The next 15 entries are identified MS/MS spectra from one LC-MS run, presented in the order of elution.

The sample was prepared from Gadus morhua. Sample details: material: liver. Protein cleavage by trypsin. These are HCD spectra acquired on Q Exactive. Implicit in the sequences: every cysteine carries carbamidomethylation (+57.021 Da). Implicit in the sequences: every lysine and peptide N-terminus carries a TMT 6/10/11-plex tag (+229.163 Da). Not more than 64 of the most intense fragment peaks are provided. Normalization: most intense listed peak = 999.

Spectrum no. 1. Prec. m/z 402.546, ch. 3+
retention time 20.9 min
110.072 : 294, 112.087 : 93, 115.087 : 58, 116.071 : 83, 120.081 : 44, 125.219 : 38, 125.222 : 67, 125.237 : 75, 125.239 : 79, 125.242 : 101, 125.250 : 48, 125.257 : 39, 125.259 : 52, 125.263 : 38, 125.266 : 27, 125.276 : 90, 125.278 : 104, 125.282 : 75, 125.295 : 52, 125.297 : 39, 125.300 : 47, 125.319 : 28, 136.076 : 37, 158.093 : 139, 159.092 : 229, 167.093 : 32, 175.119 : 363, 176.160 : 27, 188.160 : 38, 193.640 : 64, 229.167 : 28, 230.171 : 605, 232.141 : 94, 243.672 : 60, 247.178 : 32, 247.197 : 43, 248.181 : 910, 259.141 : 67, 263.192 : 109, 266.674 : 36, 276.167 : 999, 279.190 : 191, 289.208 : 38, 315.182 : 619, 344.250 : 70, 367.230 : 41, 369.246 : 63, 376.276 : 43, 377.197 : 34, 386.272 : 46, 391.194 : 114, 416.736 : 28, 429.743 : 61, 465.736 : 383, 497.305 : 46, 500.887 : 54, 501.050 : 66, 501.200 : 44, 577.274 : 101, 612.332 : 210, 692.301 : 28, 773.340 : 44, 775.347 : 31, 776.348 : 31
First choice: RQDWDTR (prob. 0.99)
Molecular formula: C48[13C]4H81N16[15N]O16
Neutral mass: 1204.616 Da
Assigned peaks:
R-NH3 immonium	112.087
y1-NH3+	158.093
W immonium	159.092
y1+	175.119
b1++	193.640
cleaved tag	230.171
y2-NH3+	259.141
y2+	276.167
b3++	315.182
b1+	386.272
y3+	391.194
b5++	465.736
b2-NH3+	497.305
y4+	577.274
b3-NH3+	612.332
y5+	692.301

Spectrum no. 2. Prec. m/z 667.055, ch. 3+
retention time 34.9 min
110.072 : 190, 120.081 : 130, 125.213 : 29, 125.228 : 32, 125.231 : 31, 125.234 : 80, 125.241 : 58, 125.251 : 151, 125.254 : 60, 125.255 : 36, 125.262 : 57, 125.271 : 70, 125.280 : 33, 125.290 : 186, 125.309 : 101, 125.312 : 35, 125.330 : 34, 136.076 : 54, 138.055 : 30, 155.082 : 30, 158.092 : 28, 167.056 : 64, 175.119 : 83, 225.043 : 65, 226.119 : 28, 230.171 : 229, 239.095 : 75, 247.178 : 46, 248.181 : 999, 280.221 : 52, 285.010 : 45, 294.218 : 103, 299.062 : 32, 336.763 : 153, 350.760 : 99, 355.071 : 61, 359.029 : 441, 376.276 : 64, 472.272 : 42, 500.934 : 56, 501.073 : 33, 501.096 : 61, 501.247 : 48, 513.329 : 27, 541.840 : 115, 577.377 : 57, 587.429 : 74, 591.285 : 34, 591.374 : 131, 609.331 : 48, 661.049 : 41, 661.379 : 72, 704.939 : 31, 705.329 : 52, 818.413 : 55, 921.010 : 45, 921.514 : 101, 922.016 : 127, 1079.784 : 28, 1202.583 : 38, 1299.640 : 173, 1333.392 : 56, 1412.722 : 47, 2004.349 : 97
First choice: KLPGGGGGVLNNGSGTR (prob. 0.99)
Molecular formula: C79[13C]8H149N25[15N]2O26
Neutral mass: 1998.143 Da
Assigned peaks:
y1-NH3+	158.092
y1+	175.119
cleaved tag	230.171
b1++	294.218
b2++	350.760
b7++	513.329
b8++	541.840
b1+	587.429
y6+	591.285
b9++	591.374
parent-H2O+++	661.049
parent-NH3+++	661.379
b11++	704.939
y7+	705.329
y8+	818.413
y14+	1202.583
y15+	1299.640
y16+	1412.722

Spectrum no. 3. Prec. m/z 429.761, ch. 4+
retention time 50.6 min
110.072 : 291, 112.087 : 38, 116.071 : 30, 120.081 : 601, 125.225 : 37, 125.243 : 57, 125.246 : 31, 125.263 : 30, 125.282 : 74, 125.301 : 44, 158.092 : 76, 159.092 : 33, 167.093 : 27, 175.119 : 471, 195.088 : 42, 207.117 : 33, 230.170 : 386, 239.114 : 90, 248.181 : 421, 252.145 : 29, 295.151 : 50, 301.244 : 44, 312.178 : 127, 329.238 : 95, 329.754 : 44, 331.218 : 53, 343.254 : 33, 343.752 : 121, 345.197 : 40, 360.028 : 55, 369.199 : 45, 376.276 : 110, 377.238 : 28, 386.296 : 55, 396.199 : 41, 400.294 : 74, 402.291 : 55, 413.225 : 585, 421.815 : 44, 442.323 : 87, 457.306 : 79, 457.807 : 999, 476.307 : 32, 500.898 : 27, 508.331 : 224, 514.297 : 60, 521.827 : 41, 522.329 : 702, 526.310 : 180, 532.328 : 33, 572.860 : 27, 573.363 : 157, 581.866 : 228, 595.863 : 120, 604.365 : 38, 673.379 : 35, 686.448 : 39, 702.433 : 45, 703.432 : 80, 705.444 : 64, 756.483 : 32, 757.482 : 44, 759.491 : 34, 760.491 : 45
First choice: VKLDEFITHR (prob. 0.99)
Molecular formula: C73[13C]8H132N18[15N]2O20
Neutral mass: 1715.015 Da
Assigned peaks:
H immonium	110.072
R-NH3 immonium	112.087
F immonium	120.081
y1-NH3+	158.092
y1+	175.119
y3++	207.117
cleaved tag	230.170
int(TH)	239.114
y2-NH3+	295.151
a1+	301.244
y2+	312.178
b1+	329.238
b2++	343.752
y3-NH3+	396.199
b3++	400.294
y3+	413.225
b4++	457.807
b5++	522.329
y4+	526.310
b6++	595.863
y5+	673.379

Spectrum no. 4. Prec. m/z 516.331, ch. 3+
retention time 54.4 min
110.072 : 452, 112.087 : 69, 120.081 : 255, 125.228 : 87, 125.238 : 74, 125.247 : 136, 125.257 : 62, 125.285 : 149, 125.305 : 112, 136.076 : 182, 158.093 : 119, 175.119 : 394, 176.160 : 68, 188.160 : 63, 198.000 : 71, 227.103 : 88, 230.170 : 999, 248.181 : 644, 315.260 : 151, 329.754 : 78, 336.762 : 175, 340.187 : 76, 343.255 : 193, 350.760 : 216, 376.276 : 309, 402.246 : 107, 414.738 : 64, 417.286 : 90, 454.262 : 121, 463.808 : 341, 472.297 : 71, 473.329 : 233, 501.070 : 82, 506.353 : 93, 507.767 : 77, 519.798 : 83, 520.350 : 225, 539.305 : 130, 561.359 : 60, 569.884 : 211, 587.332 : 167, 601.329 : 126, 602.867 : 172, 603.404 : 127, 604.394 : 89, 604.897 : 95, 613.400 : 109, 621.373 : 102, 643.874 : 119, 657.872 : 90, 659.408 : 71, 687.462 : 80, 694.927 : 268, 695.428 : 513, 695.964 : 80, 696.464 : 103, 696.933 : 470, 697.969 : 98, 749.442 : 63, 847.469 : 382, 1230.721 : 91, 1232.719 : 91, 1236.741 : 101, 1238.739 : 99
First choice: LKPEIVSFR (prob. 0.99)
Molecular formula: C67[13C]8H125N15[15N]2O17
Neutral mass: 1545.971 Da
Assigned peaks:
R-NH3 immonium	112.087
F immonium	120.081
y1-NH3+	158.093
y1+	175.119
cleaved tag	230.170
a1+	315.260
int(PEI)	340.187
b1+	343.255
b2++	350.760
y8+++	402.246
b4++	463.808
b5++	520.350
b6++	569.884
y8++	602.867
b7-H2O++	604.394
b7-H2O++ 13C	604.897
b7++	613.400
y5+	621.373
y7+	847.469

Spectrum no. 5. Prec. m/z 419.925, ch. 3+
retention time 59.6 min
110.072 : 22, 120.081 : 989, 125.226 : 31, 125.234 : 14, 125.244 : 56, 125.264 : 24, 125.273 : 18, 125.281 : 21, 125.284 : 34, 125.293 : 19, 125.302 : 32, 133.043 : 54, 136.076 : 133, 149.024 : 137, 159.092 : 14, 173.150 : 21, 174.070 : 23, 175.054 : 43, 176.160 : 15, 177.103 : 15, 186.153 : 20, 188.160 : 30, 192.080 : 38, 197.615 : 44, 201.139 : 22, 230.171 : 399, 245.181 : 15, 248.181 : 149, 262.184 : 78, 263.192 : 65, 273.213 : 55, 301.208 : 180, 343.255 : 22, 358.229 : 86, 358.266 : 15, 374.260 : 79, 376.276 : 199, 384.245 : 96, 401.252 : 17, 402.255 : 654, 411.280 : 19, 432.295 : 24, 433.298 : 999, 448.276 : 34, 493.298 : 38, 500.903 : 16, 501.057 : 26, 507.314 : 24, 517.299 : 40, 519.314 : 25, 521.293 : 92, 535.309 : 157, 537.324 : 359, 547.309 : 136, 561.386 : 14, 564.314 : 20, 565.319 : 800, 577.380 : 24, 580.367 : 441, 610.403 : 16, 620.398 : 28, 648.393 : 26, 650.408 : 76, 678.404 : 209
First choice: ATYLFGK (prob. 0.99)
Molecular formula: C55[13C]8H98N10[15N]2O14
Neutral mass: 1256.753 Da
Assigned peaks:
F immonium	120.081
Y immonium	136.076
cleaved tag	230.171
a1+	273.213
b1+	301.208
y1-H2O+	358.266
a2+	374.260
y1+	376.276
b2-H2O+	384.245
b2+	402.255
y2+	433.298
a3+	537.324
b3-H2O+	547.309
b3+	565.319
y3+	580.367
a4+	650.408
b4+	678.404

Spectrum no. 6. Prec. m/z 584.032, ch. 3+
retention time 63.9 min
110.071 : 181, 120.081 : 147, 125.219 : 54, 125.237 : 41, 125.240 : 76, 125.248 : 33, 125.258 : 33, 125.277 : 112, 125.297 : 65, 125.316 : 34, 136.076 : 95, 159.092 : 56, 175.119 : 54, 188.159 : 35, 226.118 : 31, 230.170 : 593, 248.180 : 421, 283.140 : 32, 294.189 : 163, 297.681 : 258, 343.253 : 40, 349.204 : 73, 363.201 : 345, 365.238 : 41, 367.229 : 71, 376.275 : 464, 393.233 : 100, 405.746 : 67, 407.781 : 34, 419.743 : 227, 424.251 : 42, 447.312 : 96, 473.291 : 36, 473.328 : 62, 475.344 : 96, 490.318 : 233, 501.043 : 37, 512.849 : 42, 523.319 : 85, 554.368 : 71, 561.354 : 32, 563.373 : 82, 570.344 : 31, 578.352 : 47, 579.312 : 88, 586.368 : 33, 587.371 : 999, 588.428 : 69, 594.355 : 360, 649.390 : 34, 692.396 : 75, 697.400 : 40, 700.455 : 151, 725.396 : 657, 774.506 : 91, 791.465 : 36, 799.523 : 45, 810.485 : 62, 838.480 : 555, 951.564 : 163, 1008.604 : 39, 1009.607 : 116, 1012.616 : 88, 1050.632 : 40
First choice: HGVAMLIVLPNK (prob. 0.99)
Molecular formula: C75[13C]8H142N18[15N]2O18S
Neutral mass: 1749.074 Da
Assigned peaks:
H immonium	110.071
cleaved tag	230.170
y3++	294.189
b4++	297.681
b5++	363.201
b1+	367.229
y1+	376.275
b6++	419.743
b2+	424.251
y2-NH3+	473.291
y2+	490.318
b3+	523.319
y3-NH3+	570.344
parent-NH3+++	578.352
y3+	587.371
b4+	594.355
a5+	697.400
y4+	700.455
b5+	725.396
y5+	799.523
a6+	810.485
b6+	838.480
b7+	951.564
b8+	1050.632

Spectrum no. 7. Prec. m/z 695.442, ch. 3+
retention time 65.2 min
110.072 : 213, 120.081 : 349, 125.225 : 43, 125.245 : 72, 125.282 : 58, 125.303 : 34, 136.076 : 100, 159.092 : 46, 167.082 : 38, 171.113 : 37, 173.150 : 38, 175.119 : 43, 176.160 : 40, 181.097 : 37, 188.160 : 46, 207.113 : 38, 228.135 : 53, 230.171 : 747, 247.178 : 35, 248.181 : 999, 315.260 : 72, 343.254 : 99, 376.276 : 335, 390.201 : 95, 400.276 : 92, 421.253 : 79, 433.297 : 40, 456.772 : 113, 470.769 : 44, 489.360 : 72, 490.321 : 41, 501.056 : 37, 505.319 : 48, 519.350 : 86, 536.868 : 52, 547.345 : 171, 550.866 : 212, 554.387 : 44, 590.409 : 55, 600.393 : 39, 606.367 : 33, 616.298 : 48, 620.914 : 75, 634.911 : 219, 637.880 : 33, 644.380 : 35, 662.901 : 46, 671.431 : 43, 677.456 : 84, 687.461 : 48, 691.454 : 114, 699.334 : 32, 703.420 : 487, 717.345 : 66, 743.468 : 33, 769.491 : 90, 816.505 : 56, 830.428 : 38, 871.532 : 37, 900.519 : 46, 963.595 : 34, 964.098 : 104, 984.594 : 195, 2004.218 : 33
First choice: LGFPVKPAIPTEK (prob. 0.99)
Molecular formula: C91[13C]12H169N18[15N]3O23
Neutral mass: 2083.304 Da
Assigned peaks:
F immonium	120.081
cleaved tag	230.171
a1+	315.260
b1+	343.254
y1+	376.276
b2+	400.276
y2+	505.319
a3+	519.350
b3+	547.345
b6++	550.866
int(PVK)	554.387
y3+	606.367
b8++	634.911
y8++	671.431
b9++	691.454
y4+	703.420
b5+	743.468
y10++	769.491
y5+	816.505
y12++	871.532
y7+	984.594

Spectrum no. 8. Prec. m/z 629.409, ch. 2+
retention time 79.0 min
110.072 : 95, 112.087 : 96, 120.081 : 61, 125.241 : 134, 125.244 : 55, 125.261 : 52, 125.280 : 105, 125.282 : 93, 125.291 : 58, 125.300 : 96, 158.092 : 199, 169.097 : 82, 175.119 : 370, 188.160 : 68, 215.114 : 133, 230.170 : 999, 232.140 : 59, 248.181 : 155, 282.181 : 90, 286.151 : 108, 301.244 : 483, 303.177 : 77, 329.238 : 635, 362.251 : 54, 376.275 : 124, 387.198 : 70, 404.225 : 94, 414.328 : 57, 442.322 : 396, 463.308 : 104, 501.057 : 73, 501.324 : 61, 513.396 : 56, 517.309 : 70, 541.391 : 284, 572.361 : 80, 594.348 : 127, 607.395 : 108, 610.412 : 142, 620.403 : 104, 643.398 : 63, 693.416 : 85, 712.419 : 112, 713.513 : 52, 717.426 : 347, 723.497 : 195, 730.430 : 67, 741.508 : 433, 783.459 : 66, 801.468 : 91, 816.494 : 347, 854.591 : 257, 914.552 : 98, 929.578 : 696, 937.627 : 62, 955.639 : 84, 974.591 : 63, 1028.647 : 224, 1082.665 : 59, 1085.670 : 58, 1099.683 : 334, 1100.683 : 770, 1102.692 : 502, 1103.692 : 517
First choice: VLVSLLTAGR (prob. 0.99)
Molecular formula: C54[13C]4H105N14[15N]O15
Neutral mass: 1256.803 Da
Assigned peaks:
R-NH3 immonium	112.087
y1-NH3+	158.092
y1+	175.119
y2-NH3+	215.114
cleaved tag	230.170
y2+	232.140
y3-NH3+	286.151
a1+	301.244
y3+	303.177
b1+	329.238
y4-NH3+	387.198
y4+	404.225
a2+	414.328
b2+	442.322
a3+	513.396
y5+	517.309
b3+	541.391
b4-H2O+	610.412
parent-H2O++	620.403
a5+	713.513
y7+	717.426
b5-H2O+	723.497
b5+	741.508
y8+	816.494
b6+	854.591
y9+	929.578
b7-H2O+	937.627
b7+	955.639

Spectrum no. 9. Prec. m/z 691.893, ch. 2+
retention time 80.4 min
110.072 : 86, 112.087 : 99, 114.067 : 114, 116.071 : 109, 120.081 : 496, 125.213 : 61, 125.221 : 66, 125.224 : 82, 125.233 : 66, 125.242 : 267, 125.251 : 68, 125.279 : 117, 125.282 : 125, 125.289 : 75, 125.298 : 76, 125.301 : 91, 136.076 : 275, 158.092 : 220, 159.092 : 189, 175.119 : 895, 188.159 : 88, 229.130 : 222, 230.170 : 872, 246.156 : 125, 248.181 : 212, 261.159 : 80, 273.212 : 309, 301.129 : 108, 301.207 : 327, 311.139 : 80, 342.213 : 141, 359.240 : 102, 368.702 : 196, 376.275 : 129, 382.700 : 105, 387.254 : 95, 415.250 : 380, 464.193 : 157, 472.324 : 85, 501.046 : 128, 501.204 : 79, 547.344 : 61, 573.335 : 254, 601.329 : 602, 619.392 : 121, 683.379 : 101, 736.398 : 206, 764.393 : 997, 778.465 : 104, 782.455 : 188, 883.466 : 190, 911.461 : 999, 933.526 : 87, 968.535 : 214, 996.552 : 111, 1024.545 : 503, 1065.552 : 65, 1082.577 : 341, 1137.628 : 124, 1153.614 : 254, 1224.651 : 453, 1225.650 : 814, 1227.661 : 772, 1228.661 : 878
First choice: ANWYFLLAR (prob. 0.99)
Molecular formula: C65[13C]4H100N15[15N]O14
Neutral mass: 1381.771 Da
Assigned peaks:
R-NH3 immonium	112.087
F immonium	120.081
Y immonium	136.076
y1-NH3+	158.092
W immonium	159.092
y1+	175.119
y2-NH3+	229.130
cleaved tag	230.170
y2+	246.156
int(FL)	261.159
a1+	273.212
int(NW)	301.129
b1+	301.207
int(YF)	311.139
y3-NH3+	342.213
y3+	359.240
a2+	387.254
b2+	415.250
int(NWY)	464.193
y4+	472.324
a3+	573.335
b3+	601.329
y5+	619.392
parent-NH3++	683.379
a4+	736.398
b4+	764.393
y6+	782.455
a5+	883.466
b5+	911.461
y7+	968.535
a6+	996.552
b6+	1024.545
y8-NH3+	1065.552
y8+	1082.577
b7+	1137.628

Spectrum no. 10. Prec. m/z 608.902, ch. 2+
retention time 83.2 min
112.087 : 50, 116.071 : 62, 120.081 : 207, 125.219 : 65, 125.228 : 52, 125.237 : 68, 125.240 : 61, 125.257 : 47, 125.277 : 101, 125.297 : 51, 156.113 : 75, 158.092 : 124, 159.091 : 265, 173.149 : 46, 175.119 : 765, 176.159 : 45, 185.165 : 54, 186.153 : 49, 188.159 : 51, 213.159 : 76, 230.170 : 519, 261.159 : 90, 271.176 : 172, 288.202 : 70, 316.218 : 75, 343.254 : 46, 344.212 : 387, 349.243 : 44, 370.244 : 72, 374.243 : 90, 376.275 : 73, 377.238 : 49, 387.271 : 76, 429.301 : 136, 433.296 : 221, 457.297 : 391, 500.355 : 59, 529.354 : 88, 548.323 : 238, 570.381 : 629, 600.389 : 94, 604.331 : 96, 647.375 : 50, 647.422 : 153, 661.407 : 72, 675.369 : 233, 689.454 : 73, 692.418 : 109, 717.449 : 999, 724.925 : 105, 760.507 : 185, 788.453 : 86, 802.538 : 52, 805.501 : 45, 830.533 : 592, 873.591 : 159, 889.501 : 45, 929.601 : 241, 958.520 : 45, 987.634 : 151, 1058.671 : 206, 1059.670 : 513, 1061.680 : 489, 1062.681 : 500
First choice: NLLFIVLR (prob. 0.99)
Molecular formula: C56[13C]4H102N13[15N]O12
Neutral mass: 1215.789 Da
Assigned peaks:
R-NH3 immonium	112.087
F immonium	120.081
y1-NH3+	158.092
y1+	175.119
int(IV-CO)	185.165
int(IV)	213.159
cleaved tag	230.170
int(LF)	261.159
y2-NH3+	271.176
y2+	288.202
a1+	316.218
b1+	344.212
y3-NH3+	370.244
int(LLF)	374.243
y3+	387.271
a2+	429.301
b2+	457.297
y4+	500.355
b3+	570.381
parent-NH3++	600.389
y5+	647.422
a4+	689.454
b4+	717.449
y6+	760.507
a5+	802.538
b5+	830.533
y7+	873.591
b6+	929.601

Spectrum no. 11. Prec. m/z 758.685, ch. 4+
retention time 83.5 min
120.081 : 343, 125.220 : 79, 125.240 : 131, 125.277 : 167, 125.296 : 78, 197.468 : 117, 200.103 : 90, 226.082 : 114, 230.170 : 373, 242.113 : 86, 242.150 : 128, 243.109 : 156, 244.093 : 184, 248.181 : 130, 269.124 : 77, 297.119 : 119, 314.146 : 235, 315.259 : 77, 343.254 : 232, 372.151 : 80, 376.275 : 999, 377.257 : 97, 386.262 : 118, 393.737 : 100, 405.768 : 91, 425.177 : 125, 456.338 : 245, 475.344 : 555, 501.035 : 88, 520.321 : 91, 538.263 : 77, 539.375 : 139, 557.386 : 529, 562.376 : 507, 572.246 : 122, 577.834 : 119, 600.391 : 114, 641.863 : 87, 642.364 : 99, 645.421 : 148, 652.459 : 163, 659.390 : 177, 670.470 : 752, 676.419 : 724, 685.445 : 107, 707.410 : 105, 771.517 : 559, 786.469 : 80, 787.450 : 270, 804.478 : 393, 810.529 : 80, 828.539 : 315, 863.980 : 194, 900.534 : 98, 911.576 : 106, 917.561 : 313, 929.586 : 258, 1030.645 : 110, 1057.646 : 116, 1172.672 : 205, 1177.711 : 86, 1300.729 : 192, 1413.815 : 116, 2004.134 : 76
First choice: IITITGTQDQIQNAQFLLQNSVK (prob. 0.99)
Molecular formula: C129[13C]8H229N33[15N]2O41
Neutral mass: 3030.711 Da
Assigned peaks:
F immonium	120.081
int(AQ)	200.103
cleaved tag	230.170
int(QI)	242.150
int(QN)	243.109
int(QD)	244.093
int(QNA)	314.146
a1+	315.259
b1+	343.254
int(QDQ)	372.151
y1+	376.275
y5-H2O++	393.737
b2+	456.338
y2+	475.344
b3-H2O+	539.375
b3+	557.386
y3+	562.376
b4-H2O+	652.459
y4-NH3+	659.390
b4+	670.470
y4+	676.419
b5+	771.517
y5-H2O+	786.469
y5-NH3+	787.450
y5+	804.478
b6-H2O+	810.529
b6+	828.539
y6-NH3+	900.534
b7-H2O+	911.576
y6+	917.561
b7+	929.586
y7+	1030.645
b8+	1057.646
b9+	1172.672
y8+	1177.711
b10+	1300.729
b11+	1413.815

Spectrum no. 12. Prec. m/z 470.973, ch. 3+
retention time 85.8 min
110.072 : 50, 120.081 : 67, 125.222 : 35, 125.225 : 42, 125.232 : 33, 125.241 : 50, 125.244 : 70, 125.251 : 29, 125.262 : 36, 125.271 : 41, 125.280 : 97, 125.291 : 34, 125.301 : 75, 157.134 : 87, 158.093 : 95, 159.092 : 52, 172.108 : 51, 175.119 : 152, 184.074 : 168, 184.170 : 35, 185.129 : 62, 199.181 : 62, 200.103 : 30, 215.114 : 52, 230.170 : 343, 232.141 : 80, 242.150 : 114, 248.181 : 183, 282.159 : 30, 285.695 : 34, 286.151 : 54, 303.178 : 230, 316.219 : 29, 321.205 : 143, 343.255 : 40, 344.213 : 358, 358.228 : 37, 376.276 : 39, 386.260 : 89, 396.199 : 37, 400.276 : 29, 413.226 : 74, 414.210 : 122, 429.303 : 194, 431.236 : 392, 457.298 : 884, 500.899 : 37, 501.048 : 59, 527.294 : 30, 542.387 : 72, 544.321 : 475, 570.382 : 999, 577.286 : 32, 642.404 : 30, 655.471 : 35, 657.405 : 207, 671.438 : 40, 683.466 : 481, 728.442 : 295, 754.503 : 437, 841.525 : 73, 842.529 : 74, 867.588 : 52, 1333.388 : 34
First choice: NLLIALLQAGR (prob. 0.99)
Molecular formula: C61[13C]4H116N17[15N]O16
Neutral mass: 1409.897 Da
Assigned peaks:
int(IA-CO)	157.134
y1-NH3+	158.093
int(QA-CO)	172.108
y1+	175.119
int(IA)	185.129
int(QA)	200.103
y2-NH3+	215.114
cleaved tag	230.170
y2+	232.141
int(LQ)	242.150
y3-NH3+	286.151
y3+	303.178
a1+	316.219
b1+	344.213
y4-H2O+	413.226
y4-NH3+	414.210
a2+	429.303
y4+	431.236
b2+	457.298
y5-NH3+	527.294
a3+	542.387
y5+	544.321
b3+	570.382
a4+	655.471
y6+	657.405
b4+	683.466
y7+	728.442
b5+	754.503
y8+	841.525
y8+ 13C	842.529
b6+	867.588

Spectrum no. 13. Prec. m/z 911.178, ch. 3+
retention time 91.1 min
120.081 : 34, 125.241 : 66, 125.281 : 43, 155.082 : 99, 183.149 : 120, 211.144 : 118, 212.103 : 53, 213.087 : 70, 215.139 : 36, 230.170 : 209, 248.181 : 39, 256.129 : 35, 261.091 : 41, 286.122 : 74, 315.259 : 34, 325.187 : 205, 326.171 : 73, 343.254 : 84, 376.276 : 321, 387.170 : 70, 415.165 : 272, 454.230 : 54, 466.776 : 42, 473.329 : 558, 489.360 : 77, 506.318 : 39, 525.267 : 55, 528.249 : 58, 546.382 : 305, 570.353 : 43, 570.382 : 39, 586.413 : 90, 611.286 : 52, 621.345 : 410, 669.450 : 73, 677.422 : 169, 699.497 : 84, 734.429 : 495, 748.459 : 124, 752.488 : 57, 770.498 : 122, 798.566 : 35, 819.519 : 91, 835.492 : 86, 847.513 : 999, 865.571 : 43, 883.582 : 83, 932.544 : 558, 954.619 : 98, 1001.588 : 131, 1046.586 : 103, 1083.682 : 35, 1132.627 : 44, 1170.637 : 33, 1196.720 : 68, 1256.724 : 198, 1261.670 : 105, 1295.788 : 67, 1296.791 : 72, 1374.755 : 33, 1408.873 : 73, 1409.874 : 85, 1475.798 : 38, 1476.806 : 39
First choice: LYDLLPGMELTPLNPSAMGLK (prob. 0.99)
Molecular formula: C119[13C]8H209N25[15N]2O34S2
Neutral mass: 2730.512 Da
Assigned peaks:
int(PG)	155.082
int(LP-CO)	183.149
int(LP)	211.144
int(NP)	212.103
int(LT)	215.139
cleaved tag	230.170
int(PSA)	256.129
int(ME)	261.091
int(PGM)	286.122
a1+	315.259
int(PLN)	325.187
b1+	343.254
y1+	376.276
int(PSAM)	387.170
int(PGME)	415.165
y7++	466.776
y2+	489.360
b2+	506.318
int(PGMEL)	528.249
y3+	546.382
b3+	621.345
y4+	677.422
b4+	734.429
y5+	748.459
a5+	819.519
y6+	835.492
b5+	847.513
y7+	932.544
b7+	1001.588
y8+	1046.586
b8+	1132.627
y10+	1256.724
b9+	1261.670
b10+	1374.755
b11+	1475.798
b11+ 13C	1476.806
Probably co-isolated: LLGGVTIAQGGVLPNIQAVLLPK, charge 3, m/z 910.57; its peaks: y2+ 473.329, b4+ 570.382, y3+ 586.413, b5+ 669.450, y4+ 699.497, b6+ 770.498, y5+ 798.566, b7+ 883.582, b8+ 954.619, b11+ 1196.720, b12+ 1295.788, b13+ 1408.873

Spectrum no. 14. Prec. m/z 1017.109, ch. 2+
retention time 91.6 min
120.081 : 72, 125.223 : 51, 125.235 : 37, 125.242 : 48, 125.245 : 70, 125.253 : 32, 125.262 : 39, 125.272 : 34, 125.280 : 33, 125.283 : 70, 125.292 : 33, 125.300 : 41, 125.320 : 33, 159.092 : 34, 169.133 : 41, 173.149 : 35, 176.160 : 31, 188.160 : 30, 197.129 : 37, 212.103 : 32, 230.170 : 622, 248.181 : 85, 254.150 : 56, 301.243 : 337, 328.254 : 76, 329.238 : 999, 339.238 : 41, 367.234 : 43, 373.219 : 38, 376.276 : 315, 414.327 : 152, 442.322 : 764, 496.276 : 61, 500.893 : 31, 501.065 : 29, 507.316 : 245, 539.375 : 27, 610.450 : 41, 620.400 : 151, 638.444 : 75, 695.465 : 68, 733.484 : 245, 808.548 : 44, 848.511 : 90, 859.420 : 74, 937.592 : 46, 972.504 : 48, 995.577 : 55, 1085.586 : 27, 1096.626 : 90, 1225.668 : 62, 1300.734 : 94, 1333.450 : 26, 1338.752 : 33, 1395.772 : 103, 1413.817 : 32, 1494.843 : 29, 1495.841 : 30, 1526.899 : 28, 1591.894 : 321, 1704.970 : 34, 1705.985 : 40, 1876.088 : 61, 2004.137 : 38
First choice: VIPVGLETFDLLMK (prob. 0.99)
Molecular formula: C90[13C]8H163N17[15N]2O24S
Neutral mass: 2032.203 Da
Assigned peaks:
F immonium	120.081
int(PV-CO)	169.133
int(PV)	197.129
cleaved tag	230.170
int(PVG)	254.150
a1+	301.243
b1+	329.238
int(IPVG)	367.234
y1+	376.276
a2+	414.327
b2+	442.322
int(PVGLE)	496.276
y2+	507.316
b3+	539.375
a4+	610.450
y3+	620.400
b4+	638.444
b5+	695.465
y4+	733.484
b6+	808.548
y5+	848.511
b7+	937.592
y6+	995.577
y7+	1096.626
y8+	1225.668
b10+	1300.734
y9+	1338.752
y10+	1395.772
b11+	1413.817
y11+	1494.843
y11+ 13C	1495.841
b12+	1526.899
y12+	1591.894
y13+	1704.970
y13+ 13C	1705.985

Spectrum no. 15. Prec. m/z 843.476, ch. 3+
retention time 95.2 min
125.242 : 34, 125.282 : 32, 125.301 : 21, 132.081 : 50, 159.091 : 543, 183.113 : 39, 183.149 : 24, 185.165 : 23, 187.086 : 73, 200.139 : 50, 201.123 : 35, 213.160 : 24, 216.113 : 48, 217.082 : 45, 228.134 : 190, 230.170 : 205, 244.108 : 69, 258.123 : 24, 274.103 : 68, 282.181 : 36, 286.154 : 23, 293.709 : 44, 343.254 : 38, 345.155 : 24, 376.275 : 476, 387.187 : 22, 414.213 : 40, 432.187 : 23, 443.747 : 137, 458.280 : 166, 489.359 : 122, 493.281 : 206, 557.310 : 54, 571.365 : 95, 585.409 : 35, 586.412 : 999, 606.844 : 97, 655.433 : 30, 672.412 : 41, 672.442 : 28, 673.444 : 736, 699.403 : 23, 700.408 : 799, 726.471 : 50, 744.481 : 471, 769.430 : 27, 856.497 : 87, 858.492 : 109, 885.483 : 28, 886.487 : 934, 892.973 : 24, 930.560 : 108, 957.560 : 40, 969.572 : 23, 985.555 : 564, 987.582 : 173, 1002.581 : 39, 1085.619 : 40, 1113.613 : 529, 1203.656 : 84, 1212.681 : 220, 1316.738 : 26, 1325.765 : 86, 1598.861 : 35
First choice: LDLEWVQVLSEGWASPLK (prob. 0.99)
Molecular formula: C113[13C]8H188N24[15N]2O32
Neutral mass: 2527.406 Da
Assigned peaks:
W immonium	159.091
int(LS-H2O)	183.113
int(VL-CO)	185.165
int(VQ-CO)	200.139
int(LS)	201.123
int(VL)	213.160
int(GW-CO)	216.113
int(SE)	217.082
int(VQ)	228.134
cleaved tag	230.170
int(GW)	244.108
int(WA)	258.123
int(SEG)	274.103
int(WV)	286.154
y3++	293.709
b1+	343.254
int(WAS)	345.155
y1+	376.275
int(LSEG)	387.187
int(WVQ)	414.213
b2+	458.280
y2+	489.359
b3+	571.365
y3+	586.412
y4-H2O+	655.433
a4+	672.412
y4+	673.444
y11-H2O++	699.403
b4+	700.408
y5-H2O+	726.471
y5+	744.481
a5+	858.492
b5+	886.487
y6+	930.560
a6+	957.560
y7-H2O+	969.572
b6+	985.555
y7+	987.582
a7+	1085.619
b7+	1113.613
y9+	1203.656
b8+	1212.681
y10+	1316.738
b9+	1325.765
b12+	1598.861